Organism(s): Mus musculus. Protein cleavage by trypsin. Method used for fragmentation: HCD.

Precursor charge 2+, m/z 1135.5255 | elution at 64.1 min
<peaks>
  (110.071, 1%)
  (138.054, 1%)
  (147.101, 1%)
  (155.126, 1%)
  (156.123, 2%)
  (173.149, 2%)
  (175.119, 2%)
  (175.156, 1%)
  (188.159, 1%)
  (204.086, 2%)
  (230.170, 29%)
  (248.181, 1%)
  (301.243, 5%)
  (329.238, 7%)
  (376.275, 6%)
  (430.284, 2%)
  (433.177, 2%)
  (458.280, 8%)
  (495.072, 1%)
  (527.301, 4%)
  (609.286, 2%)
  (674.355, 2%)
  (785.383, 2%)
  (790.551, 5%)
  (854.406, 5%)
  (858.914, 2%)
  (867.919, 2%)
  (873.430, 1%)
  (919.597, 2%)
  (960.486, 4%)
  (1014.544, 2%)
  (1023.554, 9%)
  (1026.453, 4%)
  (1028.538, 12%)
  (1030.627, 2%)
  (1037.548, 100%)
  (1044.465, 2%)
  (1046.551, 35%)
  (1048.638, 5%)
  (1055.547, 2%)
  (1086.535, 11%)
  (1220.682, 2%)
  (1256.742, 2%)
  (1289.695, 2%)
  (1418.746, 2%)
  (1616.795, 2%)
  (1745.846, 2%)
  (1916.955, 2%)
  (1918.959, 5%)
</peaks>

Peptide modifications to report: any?
Yes. Reportable: a TMT 6/10/11-plex tag on the N-terminus, phosphorylation on S3, phosphorylation on S6, a TMT 6/10/11-plex tag on K12 and a TMT 6/10/11-plex tag on K13.

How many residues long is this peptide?
13 residues long.

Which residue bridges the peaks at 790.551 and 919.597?
It works out to 129.046, which fits glutamate (E) (residue mass 129.043).

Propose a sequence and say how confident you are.
[+229.1629]-VES[+79.9663]EES[+79.9663]GDEEGK[+229.1629]K[+229.1629] (0.99)

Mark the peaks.
230.170 -> cleaved tag, 301.243 -> a_1, 329.238 -> b_1, 376.275 -> y_1, 430.284 -> a_2, 458.280 -> b_2, 527.301 -> b_3-H3PO4, 785.383 -> b_5-H3PO4, 790.551 -> y_3, 919.597 -> y_4, 1030.627 -> y_5-H2O, 1048.638 -> y_5, 1086.535 -> parent-H3PO4++, 1220.682 -> y_7, 1418.746 -> y_9-H3PO4

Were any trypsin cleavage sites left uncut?
Missed sites: 1, after K12.

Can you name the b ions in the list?
b1 and b2.